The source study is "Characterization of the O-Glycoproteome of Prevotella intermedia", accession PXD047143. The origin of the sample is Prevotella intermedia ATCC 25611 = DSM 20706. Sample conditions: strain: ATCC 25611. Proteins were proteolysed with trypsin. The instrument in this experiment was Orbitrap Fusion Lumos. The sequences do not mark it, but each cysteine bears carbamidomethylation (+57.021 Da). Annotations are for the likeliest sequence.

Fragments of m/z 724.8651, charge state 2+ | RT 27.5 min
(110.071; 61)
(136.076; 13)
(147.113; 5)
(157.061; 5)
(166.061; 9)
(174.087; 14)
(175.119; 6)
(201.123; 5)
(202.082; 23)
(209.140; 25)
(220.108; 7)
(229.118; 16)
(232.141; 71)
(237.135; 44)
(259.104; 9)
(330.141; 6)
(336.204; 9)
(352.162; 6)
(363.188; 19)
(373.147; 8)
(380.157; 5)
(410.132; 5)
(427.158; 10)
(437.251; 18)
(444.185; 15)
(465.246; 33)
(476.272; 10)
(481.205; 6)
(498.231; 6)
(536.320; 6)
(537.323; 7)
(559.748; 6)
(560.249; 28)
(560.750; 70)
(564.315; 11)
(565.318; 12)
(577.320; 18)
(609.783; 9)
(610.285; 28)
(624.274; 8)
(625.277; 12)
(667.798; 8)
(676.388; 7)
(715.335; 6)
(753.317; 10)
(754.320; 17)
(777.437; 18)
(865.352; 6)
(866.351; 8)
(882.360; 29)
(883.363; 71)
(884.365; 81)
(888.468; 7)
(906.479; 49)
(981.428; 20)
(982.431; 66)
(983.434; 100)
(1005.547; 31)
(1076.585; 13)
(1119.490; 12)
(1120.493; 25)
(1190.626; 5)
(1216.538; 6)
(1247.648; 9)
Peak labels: 147.113 y1, 174.087 a2, 202.082 b2, 259.104 b3, 330.141 internal-SGNA, 363.188 y3, 373.147 b4, 427.158 b5-NH3, 444.185 b5, 476.272 y4, 577.320 y5, 676.388 y6, 777.437 y7, 888.468 y8-H2O, 906.479 y8, 1005.547 y9, 1076.585 y10, 1190.626 y11, 1247.648 y12
Plausible peptides: {"NSGNAVETVTISEK": "almost certain, 99%"}
Modified residues: none | Theoretical neutral mass: 1447.7155 Da | Explained intensity: 22% | Backbone bonds with an ion: 11 of 13 | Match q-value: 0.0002 | Order taken from the database: N1-S2, S12-E13